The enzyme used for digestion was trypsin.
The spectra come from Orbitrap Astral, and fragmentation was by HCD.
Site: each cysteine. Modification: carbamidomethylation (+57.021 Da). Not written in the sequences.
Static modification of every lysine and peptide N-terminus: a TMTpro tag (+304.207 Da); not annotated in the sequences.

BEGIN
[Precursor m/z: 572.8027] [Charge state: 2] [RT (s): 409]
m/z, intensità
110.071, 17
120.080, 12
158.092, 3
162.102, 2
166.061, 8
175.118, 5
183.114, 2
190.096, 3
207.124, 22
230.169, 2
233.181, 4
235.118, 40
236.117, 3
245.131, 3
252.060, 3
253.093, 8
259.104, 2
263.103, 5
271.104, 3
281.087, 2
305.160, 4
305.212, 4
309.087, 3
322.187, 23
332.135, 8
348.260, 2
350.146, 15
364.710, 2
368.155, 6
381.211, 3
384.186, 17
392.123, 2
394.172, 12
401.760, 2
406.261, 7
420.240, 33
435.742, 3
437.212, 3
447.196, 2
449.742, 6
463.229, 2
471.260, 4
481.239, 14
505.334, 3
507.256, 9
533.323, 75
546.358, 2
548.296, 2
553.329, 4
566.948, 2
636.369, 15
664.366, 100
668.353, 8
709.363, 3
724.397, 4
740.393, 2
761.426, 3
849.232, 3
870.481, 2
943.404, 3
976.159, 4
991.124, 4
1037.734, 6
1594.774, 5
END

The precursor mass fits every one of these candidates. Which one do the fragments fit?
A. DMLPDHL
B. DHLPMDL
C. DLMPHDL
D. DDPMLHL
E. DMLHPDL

Which one? C, DLMPHDL. b and y ion matches: 6 for A, 3 for B, 8 for C, 2 for D and 5 for E.

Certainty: very high
Identified fragments: [(110.071, "H immonium"), (207.124, "PH-CO internal"), (235.118, "PH internal"), (245.131, "LM internal"), (253.093, "HD internal"), (305.212, "tag ion"), (350.146, "PHD internal"), (384.186, "y3"), (420.240, "b1"), (449.742, "b5^2"), (463.229, "y4-H2O"), (481.239, "y4"), (505.334, "a2"), (507.256, "b6^2"), (533.323, "b2"), (636.369, "a3"), (664.366, "b3"), (761.426, "b4")]